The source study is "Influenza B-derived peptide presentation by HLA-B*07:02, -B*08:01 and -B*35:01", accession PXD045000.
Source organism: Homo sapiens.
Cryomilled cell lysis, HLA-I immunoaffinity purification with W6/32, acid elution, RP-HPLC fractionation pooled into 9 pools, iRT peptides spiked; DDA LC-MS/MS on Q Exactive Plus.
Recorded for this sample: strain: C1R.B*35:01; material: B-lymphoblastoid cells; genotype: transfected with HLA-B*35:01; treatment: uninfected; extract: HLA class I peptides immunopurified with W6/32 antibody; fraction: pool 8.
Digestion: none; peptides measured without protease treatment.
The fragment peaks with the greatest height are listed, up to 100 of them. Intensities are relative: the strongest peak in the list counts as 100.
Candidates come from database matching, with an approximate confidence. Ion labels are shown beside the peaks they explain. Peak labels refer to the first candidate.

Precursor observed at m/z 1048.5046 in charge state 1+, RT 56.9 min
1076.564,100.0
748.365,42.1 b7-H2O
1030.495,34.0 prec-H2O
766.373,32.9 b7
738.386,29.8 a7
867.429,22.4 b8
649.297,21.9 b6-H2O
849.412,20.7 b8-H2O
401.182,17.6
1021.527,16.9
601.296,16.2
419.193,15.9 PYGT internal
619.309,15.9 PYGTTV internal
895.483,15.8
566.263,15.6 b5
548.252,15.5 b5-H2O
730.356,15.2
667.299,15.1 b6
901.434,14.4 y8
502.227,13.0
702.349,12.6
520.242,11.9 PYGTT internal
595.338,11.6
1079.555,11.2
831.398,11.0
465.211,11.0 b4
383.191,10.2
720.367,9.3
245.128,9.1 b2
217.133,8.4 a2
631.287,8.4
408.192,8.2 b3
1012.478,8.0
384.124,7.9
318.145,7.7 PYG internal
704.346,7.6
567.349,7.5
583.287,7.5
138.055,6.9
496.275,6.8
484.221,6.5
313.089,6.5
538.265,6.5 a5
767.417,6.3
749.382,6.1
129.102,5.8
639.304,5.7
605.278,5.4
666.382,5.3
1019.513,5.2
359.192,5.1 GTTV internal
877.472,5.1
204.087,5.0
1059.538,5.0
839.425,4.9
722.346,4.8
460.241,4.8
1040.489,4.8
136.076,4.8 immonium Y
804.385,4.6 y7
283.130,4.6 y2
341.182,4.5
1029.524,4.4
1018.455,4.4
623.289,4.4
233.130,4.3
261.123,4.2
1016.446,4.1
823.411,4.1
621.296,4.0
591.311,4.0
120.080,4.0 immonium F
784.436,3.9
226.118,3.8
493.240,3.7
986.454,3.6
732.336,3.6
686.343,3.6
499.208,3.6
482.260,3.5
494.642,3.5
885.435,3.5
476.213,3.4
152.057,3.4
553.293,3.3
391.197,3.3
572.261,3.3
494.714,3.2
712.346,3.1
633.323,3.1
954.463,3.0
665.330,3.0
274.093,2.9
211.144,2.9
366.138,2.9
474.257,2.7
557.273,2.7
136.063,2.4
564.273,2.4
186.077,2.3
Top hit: FPYGTTVTY
Confidence: confident, 99%
Calculated monoisotopic mass: 1047.4913 Da; Measured neutral mass: 1047.497 Da